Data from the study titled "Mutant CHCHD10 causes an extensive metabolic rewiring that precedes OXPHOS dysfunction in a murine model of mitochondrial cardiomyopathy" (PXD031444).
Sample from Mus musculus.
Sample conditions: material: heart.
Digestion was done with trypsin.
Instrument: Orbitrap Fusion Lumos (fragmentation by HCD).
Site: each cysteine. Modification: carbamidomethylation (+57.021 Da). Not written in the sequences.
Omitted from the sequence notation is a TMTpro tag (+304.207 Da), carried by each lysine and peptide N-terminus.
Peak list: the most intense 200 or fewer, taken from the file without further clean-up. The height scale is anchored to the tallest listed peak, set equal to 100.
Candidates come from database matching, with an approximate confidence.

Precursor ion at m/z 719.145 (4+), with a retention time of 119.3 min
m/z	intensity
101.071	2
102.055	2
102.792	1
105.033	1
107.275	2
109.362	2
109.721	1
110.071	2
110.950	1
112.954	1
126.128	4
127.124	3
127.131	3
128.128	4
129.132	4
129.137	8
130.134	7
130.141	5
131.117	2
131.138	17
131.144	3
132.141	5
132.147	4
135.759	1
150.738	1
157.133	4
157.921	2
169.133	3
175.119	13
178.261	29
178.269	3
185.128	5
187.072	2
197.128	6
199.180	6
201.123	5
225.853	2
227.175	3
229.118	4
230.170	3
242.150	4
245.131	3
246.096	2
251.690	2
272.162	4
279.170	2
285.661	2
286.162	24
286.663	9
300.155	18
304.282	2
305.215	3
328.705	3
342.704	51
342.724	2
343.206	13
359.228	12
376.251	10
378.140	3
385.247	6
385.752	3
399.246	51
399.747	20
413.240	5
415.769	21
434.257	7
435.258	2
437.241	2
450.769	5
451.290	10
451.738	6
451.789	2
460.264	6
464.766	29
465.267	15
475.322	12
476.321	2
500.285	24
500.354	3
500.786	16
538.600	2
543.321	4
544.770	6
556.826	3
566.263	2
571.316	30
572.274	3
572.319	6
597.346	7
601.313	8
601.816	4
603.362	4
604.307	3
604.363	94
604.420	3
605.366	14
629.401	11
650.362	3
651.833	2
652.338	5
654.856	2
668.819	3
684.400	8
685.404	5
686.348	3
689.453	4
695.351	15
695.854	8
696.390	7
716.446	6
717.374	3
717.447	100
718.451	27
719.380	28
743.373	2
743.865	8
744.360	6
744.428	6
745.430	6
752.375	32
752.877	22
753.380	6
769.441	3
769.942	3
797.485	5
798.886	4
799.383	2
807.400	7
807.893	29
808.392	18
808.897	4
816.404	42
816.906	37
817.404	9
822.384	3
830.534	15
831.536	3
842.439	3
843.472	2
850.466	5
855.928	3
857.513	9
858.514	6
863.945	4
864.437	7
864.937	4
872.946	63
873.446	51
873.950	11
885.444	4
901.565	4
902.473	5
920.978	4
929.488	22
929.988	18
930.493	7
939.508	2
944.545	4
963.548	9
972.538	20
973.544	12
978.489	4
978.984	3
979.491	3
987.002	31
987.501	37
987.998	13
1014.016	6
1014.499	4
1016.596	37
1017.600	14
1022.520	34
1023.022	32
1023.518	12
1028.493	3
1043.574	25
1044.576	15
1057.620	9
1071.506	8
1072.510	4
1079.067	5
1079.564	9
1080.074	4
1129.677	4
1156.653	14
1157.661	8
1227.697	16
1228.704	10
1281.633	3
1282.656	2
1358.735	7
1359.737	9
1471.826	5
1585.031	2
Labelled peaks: y1 +R at 175.119, y3 +RE at 460.264, y7 at 902.473, y7 2+ at 451.738, y9 2+ +GE at 544.770, y10 2+ +L at 601.313, y11 2+ +T at 651.833, y12 2+ +S at 695.351, y13 2+ +N at 752.375, y14 2+ +Q at 816.404, y15 2+ +I at 872.946, y16 2+ +I at 929.488, y17 2+ +D at 987.002, y18 2+ +A at 1022.520, y19 2+ +L at 1079.067, b1 +A at 376.251, b2 +V at 475.322, b3 +E at 604.363, b4 +I at 717.447, b5 +L at 830.534, b6 +A at 901.565, b7 +D at 1016.596, b8 +I at 1129.677, y4-NH3 at 572.274, y7-NH3 at 885.444, y9-NH3 at 1071.506, y12-H2O 2+ at 686.348, y13-H2O 2+ at 743.373, y13-NH3 2+ at 743.865, y14-H2O 2+ at 807.400, y14-NH3 2+ at 807.893, y15-H2O 2+ at 863.945, y15-NH3 2+ at 864.437, y16-NH3 2+ at 920.978, y17-NH3 2+ at 978.489, y18-NH3 2+ at 1014.016, a4 at 689.453, LA-CO internal at 157.133, LA internal at 185.128, AD internal at 187.072, IL-CO internal at 199.180, VE-CO internal at 201.123, IL internal at 227.175, VE internal at 229.118, IQ internal at 242.150, TLG internal at 272.162, LAD internal at 300.155, ILAD internal at 413.240, imm. Q at 101.071, imm. E at 102.055, whole tag at 305.215, reporter ion at 126.128, reporter ion at 127.124, reporter ion at 127.131, reporter ion at 128.128, reporter ion at 129.132, reporter ion at 129.137, reporter ion at 130.134, reporter ion at 130.141, reporter ion at 131.138, reporter ion at 131.144, reporter ion at 132.141, reporter ion at 132.147, b2 iso1 at 476.321, y10 2+ iso1 at 601.816, b3 iso1 at 605.366, y12 2+ iso1 at 695.854, b4 iso1 at 718.451, y13-NH3 2+ iso1 at 744.360, y13 2+ iso1 at 752.877, y13 2+ iso2 at 753.380, y14-NH3 2+ iso1 at 808.392, y14-NH3 2+ iso2 at 808.897, y14 2+ iso1 at 816.906, y14 2+ iso2 at 817.404, b5 iso1 at 831.536, y15-NH3 2+ iso1 at 864.937, y15 2+ iso1 at 873.446, y15 2+ iso2 at 873.950, y16 2+ iso1 at 929.988, y16 2+ iso2 at 930.493, y17-NH3 2+ iso1 at 978.984, y17-NH3 2+ iso2 at 979.491, y17 2+ iso1 at 987.501, y17 2+ iso2 at 987.998, b7 iso1 at 1017.600, y18 2+ iso1 at 1023.022, y18 2+ iso2 at 1023.518, y9-NH3 iso1 at 1072.510, y19 2+ iso1 at 1079.564, y19 2+ iso2 at 1080.074
Potential peptides:
  AVEILADIIQNSTLGEAEIERER, probability 99%
Mods: only the fixed ones
Molecular formula: C117[13C]7H210N32[15N]2O43
Cleavages seen: 17 of 22